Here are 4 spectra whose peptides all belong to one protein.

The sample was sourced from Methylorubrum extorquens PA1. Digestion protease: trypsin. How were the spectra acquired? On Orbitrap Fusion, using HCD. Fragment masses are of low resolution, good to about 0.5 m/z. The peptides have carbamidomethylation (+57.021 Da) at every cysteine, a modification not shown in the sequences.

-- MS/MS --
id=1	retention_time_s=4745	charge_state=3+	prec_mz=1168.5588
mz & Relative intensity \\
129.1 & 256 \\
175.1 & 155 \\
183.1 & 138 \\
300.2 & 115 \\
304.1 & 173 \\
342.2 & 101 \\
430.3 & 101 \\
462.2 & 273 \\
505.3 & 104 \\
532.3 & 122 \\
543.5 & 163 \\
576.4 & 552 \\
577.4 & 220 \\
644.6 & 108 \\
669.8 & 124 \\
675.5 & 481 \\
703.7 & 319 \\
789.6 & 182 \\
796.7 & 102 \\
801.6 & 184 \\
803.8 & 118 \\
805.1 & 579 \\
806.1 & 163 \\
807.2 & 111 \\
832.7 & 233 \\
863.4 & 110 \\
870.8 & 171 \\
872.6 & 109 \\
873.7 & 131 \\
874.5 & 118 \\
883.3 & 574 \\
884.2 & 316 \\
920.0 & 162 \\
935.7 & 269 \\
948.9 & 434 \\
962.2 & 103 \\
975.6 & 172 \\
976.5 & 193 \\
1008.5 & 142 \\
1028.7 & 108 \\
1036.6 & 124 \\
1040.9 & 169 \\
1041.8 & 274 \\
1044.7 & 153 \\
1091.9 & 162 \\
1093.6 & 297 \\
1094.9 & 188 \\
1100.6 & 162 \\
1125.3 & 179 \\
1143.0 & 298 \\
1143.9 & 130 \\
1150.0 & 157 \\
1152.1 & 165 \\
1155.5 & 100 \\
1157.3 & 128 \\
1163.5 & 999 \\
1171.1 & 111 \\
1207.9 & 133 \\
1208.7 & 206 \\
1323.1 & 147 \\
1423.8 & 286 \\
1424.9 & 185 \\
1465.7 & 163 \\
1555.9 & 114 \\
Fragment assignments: 175.1 -> y1, 304.1 -> y2, 430.3 -> b4, 462.2 -> y4, 543.5 -> b5, 576.4 -> y5, 577.4 -> y5 13C, 675.5 -> y6, 805.1 -> b14++, 870.8 -> b15++, 883.3 -> y16++, 935.7 -> y8, 948.9 -> y17++, 975.6 -> b17++, 1036.6 -> y9, 1091.9 -> b19++, 1093.6 -> y10, 1207.9 -> y11, 1423.8 -> y13, 1424.9 -> y13 13C
Match: SVKDIKEQDVYMGDMPLMTDNGTFIVNGTER (prob. 99%)

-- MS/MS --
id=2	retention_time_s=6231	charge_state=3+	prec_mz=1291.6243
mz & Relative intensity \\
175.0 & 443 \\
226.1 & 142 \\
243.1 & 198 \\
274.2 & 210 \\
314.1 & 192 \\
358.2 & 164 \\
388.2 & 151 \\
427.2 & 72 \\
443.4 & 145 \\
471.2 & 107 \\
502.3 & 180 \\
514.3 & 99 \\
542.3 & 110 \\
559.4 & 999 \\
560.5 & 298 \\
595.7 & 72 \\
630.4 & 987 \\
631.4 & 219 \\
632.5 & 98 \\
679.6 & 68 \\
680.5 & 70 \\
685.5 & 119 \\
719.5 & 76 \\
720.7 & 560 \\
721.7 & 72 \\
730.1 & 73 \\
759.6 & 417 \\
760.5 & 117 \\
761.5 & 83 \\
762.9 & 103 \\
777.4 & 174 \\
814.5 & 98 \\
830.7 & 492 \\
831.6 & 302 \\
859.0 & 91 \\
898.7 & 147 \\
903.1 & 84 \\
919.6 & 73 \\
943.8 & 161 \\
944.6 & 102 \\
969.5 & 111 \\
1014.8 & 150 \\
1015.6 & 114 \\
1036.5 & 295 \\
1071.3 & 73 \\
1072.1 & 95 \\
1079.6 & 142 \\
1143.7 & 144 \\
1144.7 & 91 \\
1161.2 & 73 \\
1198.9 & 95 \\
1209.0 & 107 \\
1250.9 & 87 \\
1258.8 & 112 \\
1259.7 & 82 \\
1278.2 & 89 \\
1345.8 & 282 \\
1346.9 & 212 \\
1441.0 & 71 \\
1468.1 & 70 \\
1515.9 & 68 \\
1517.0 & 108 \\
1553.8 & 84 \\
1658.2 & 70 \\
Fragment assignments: 175.0 -> y1, 226.1 -> b2-NH3, 243.1 -> b2, 274.2 -> y2, 358.2 -> b3, 388.2 -> y3, 471.2 -> b4, 502.3 -> y4, 514.3 -> a5, 542.3 -> b5, 559.4 -> y5, 560.5 -> y5 13C, 630.4 -> y6, 631.4 -> y6 13C, 720.7 -> b13++, 730.1 -> y14++, 759.6 -> y7, 760.5 -> y7 13C, 777.4 -> b14++, 830.7 -> y8, 831.6 -> y8 13C, 943.8 -> y9, 944.6 -> y9 13C, 1014.8 -> y10, 1015.6 -> y10 13C, 1079.6 -> y21++, 1143.7 -> y11, 1144.7 -> y11 13C, 1161.2 -> y22++, 1258.8 -> y12, 1259.7 -> y12 13C, 1345.8 -> y13, 1346.9 -> y13 13C, 1441.0 -> y14-H2O, 1515.9 -> y15
Match: NQDIAPLRAEMEAIYSPSELEGLSDEALAEAGNNVR (prob. 99%)

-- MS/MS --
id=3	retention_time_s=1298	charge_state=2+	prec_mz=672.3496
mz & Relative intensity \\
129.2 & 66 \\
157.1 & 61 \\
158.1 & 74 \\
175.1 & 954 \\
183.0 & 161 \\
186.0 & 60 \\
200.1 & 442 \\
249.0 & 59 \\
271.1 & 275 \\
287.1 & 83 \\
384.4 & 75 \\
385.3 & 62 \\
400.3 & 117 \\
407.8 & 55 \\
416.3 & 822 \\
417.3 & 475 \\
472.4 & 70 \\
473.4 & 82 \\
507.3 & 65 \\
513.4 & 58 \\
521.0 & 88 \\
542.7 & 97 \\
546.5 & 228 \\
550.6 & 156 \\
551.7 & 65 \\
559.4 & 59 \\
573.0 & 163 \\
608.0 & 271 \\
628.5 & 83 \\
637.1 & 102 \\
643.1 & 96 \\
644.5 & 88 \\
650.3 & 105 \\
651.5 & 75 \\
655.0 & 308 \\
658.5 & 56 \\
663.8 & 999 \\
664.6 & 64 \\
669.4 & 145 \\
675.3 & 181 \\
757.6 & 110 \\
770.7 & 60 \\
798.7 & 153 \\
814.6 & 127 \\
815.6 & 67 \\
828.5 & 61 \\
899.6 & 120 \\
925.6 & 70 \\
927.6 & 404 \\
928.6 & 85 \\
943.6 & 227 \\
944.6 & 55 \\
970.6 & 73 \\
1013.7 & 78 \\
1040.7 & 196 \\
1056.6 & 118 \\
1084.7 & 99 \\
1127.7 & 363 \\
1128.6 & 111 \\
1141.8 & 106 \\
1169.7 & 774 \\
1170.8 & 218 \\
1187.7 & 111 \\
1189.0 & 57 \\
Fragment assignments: 157.1 -> y1-H2O, 158.1 -> y1-NH3, 175.1 -> y1, 183.0 -> b2-NH3, 200.1 -> b2, 271.1 -> b3, 287.1 -> y2-NH3, 384.4 -> b4, 400.3 -> y3-NH3, 416.3 -> y6++, 513.4 -> b5, 521.0 -> b9++, 546.5 -> y4, 573.0 -> y9++, 637.1 -> y10++, 658.5 -> y5-NH3, 663.8 -> precursor-H2O++, 669.4 -> b6, 675.3 -> y5, 798.7 -> b7, 814.6 -> y6-NH3, 815.6 -> y6-NH3 13C, 927.6 -> b8, 928.6 -> b8 13C, 943.6 -> y7-NH3, 944.6 -> y7-NH3 13C, 1040.7 -> b9, 1056.6 -> y8-NH3, 1127.7 -> y9-NH3, 1128.6 -> y9-NH3 13C, 1169.7 -> b10, 1170.8 -> b10 13C
Match: AQAIEREEIER (prob. 99%)

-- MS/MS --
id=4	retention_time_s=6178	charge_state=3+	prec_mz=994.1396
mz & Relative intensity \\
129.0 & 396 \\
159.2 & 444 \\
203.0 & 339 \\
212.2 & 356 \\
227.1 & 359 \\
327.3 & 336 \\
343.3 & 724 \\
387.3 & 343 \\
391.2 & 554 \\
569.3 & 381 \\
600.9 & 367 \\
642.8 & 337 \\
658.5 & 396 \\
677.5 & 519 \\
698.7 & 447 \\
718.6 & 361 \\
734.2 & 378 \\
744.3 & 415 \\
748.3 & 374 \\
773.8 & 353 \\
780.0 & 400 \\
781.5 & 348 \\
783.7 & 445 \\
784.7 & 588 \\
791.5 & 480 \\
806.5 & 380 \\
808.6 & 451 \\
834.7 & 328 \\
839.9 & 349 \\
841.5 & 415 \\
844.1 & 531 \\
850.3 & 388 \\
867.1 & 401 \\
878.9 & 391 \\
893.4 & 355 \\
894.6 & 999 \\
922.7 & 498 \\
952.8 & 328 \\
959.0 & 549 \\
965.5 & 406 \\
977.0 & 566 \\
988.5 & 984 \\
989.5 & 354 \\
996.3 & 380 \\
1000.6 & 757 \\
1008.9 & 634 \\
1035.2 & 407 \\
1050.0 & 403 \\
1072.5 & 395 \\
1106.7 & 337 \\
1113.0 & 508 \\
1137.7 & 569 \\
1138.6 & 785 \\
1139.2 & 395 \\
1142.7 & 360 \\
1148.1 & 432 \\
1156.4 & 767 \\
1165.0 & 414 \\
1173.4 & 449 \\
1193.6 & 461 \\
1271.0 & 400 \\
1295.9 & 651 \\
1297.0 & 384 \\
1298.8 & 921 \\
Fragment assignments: 387.3 -> b3, 391.2 -> y3, 748.3 -> b14++, 783.7 -> b15++, 808.6 -> y13++, 844.1 -> y14++, 894.6 -> y15++, 922.7 -> b17++, 965.5 -> b9, 988.5 -> precursor-H2O+++, 1000.6 -> y8, 1008.9 -> y17++, 1137.7 -> y9, 1156.4 -> y20++, 1165.0 -> b21++, 1193.6 -> b11, 1295.9 -> b23++
Match: VMRPGEPPTLDTAEAMFHSLFFDSER (prob. 99%)

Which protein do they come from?
DNA-directed RNA polymerase subunit beta (rpoB, A9W8N8).

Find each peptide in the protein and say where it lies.
SVKDIKEQDVYMGDMPLMTDNGTFIVNGTER (119-149), VMRPGEPPTLDTAEAMFHSLFFDSER (377-402), AQAIEREEIER (952-962), NQDIAPLRAEMEAIYSPSELEGLSDEALAEAGNNVR (1158-1193).

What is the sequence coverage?
The peptides cover 104 of the 1376 residues, i.e. 8%.